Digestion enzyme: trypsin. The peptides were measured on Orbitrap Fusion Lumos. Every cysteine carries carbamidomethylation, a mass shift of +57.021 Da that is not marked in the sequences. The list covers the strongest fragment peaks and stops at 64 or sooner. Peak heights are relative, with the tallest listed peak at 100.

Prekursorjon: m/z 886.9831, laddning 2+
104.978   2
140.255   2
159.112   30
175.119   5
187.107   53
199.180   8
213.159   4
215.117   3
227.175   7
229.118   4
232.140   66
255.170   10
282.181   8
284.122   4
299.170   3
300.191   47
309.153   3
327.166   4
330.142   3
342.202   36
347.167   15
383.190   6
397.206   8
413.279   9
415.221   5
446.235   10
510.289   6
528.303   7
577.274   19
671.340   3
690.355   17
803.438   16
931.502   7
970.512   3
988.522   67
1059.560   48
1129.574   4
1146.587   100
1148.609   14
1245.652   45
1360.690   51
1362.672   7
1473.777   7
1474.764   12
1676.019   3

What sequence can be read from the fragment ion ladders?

The neutral mass of the precursor (m/z 886.9831, 2+) is 1771.952 Da.

y series, reading in from the C-terminus, initial value water plus a proton (19.018):
y1 175.119: +156.101 = R
y2 232.140: +57.021 = G
y3 347.167: +115.027 = D
y4 446.235: +99.068 = V
y5 577.274: +131.039 = M
y6 690.355: +113.081 = L/I
y7 803.438: +113.083 = L/I
y8 931.502: +128.064 = Q
y9 988.522: +57.020 = G
y10 1059.560: +71.038 = A
y11 1146.587: +87.027 = S
y12 1245.652: +99.065 = V
y13 1360.690: +115.038 = D
y14 1473.777: +113.087 = L/I
Last y ion to MH+: 299.18 = a gap that fits L/I + W (order open)

b ladder, starting at 1.007 for a proton, read from the N-terminus:
b2 187.107: +186.100 = a gap that fits S + V (order open)
b3 300.191: +113.084 = L/I
b4 413.279: +113.088 = L/I
b5 528.303: +115.024 = D
b ion 970.512: +442.209 = a gap (residues unknown)

These steps get as far as (186.100 Da)LLDVSAGQLLMVDGR, leaving the gaps open. Any L could be I.

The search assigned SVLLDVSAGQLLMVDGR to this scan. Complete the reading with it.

- SV: calculated 186.100, observed 186.100
Peptide mass: 1771.950 Da (calculated).

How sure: confident, 99%
Identified fragments: 159.11 = a(2) | 175.12 = y(1) | 187.11 = b(2) | 199.18 = LL-CO internal | 213.16 = VL internal | 215.12 = y(2)-NH3 | 227.18 = LL internal | 229.12 = LD internal | 232.14 = y(2) | 282.18 = b(3)-H2O | 299.17 = GQL internal | 300.19 = b(3) | 330.14 = y(3)-NH3 | 342.20 = LLD internal | 347.17 = y(3) | 413.28 = b(4) | 415.22 = LDVS internal | 446.24 = y(4) | 510.29 = b(5)-H2O | 528.30 = b(5) | 577.27 = y(5) | 690.36 = y(6) | 803.44 = y(7) | 931.50 = y(8) | 970.51 = b(10) | 988.52 = y(9) | 1059.56 = y(10) | 1129.57 = y(11)-NH3 | 1146.59 = y(11) | 1245.65 = y(12) | 1360.69 = y(13) | 1473.78 = y(14)